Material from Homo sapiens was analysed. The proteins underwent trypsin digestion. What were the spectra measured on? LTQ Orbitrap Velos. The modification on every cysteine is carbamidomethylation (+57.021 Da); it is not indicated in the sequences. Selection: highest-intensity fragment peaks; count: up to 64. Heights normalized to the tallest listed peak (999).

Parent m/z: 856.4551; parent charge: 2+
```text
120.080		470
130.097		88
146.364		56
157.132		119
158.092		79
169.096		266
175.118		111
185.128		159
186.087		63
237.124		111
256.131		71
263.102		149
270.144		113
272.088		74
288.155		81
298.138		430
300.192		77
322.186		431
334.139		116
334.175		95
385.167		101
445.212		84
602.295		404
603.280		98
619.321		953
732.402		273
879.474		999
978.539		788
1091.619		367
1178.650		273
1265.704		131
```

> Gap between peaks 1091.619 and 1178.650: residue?
Subtraction gives 87.031, which matches the residue mass of serine (S) (87.032).

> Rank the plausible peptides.
IAFDSSLVFIPAEFR
How sure: 99%

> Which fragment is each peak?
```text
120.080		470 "imm. F"
130.097		88 "unknown"
146.364		56 "unknown"
157.132		119 "a2"
158.092		79 "y1-NH3"
169.096		266 "int(PA)"
175.118		111 "y1"
185.128		159 "b2"
186.087		63 "unknown"
237.124		111 "unknown"
256.131		71 "unknown"
263.102		149 "int(FD)"
270.144		113 "int(SSL-H2O)"
272.088		74 "unknown"
288.155		81 "int(SSL)"
298.138		430 "int(PAE)"
300.192		77 "int(SLV)"
322.186		431 "y2"
334.139		116 "int(AFD)"
334.175		95 "unknown"
385.167		101 "unknown"
445.212		84 "unknown"
602.295		404 "y5-NH3"
603.280		98 "b6-H2O"
619.321		953 "y5"
732.402		273 "y6"
879.474		999 "y7"
978.539		788 "y8"
1091.619		367 "y9"
1178.650		273 "y10"
1265.704		131 "unknown"
```